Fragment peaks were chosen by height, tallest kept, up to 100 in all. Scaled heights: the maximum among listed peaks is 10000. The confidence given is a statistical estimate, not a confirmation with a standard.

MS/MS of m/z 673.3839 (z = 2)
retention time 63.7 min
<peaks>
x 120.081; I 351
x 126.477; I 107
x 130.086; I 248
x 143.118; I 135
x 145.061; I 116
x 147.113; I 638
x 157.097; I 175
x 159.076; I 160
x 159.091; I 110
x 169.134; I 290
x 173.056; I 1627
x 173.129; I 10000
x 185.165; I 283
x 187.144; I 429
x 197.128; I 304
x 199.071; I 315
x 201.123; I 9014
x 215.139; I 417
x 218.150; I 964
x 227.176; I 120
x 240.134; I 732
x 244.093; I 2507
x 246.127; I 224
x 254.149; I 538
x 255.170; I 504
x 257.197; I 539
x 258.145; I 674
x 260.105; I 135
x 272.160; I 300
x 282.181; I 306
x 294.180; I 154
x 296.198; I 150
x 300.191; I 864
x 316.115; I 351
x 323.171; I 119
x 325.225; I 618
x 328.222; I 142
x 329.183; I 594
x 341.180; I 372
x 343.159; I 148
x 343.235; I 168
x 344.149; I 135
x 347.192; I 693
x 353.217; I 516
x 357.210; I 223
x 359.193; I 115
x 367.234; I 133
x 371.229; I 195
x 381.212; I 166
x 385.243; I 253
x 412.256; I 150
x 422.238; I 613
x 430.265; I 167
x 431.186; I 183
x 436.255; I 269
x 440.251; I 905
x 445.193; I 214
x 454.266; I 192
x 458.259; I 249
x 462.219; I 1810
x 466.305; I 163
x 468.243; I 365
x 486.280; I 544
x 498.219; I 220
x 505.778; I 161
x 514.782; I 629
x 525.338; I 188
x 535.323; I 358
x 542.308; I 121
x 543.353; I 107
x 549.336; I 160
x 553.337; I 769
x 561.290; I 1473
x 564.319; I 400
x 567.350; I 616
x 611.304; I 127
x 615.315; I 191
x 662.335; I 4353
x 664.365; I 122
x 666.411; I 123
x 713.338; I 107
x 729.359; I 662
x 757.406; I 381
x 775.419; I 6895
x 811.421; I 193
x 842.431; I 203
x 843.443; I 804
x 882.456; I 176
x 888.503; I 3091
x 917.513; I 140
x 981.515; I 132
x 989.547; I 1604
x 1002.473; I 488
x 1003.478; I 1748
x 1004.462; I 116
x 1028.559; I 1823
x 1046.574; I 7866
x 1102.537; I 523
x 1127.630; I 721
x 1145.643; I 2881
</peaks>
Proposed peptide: SLVGTILTVDEAK (confidence 0.99)
Modifications: none; Precursor error: +2.4 ppm; Share of listed intensity explained: 77%; Bonds covered: 11 of 12; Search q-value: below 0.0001; Protein: quinol--cytochrome-c reductase (SMACR_08476, A0A8S8ZGR1); Residues: 123-135
Labelled peaks:
130.086,y1-NH3
147.113,y1
157.097,int VG
159.076,int GT
173.129,a2
187.144,int TI-CO
197.128,int TI-H2O
201.123,b2
215.139,int TI
218.150,y2
227.176,int IL
240.134,int VGT-H2O
254.149,int GTI-H2O
258.145,int VGT
272.160,int GTI
282.181,b3-H2O
300.191,b3
316.115,int DEA
328.222,int TIL
329.183,y3-H2O
347.192,y3
357.210,b4
371.229,int LVGT
385.243,int GTIL
430.265,a5
440.251,b5-H2O
445.193,y4-NH3
458.259,b5
462.219,y4
486.280,y9-H2O++
514.782,y10-H2O++
553.337,b6-H2O
561.290,y5
564.319,y11-H2O++
662.335,y6
666.411,b7-H2O
757.406,y7-H2O
775.419,y7
888.503,y8
989.547,y9
1028.559,y10-H2O
1046.574,y10
1127.630,y11-H2O
1145.643,y11
Probably mixed in: DGAVC[Carbamidomethyl]INFSSFK/2 at m/z 672.82, with b2 173.056, b3 244.093, y2 294.180, b4 343.159, y3 381.212, y4 468.243, y5 615.315, y6 729.359, y8 1002.473

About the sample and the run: The biological material was derived from Sordaria macrospora. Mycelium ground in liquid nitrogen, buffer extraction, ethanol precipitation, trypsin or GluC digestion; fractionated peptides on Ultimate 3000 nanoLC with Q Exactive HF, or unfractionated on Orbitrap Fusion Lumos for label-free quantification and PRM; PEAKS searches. Experimental condition: strain: R19027 (wild type); genotype: wild type; genome: PRJNA391581; material: mycelium; time: 7 days; medium: BMM liquid medium; method: trypsin digestion, pH 8. Digestion protease: trypsin.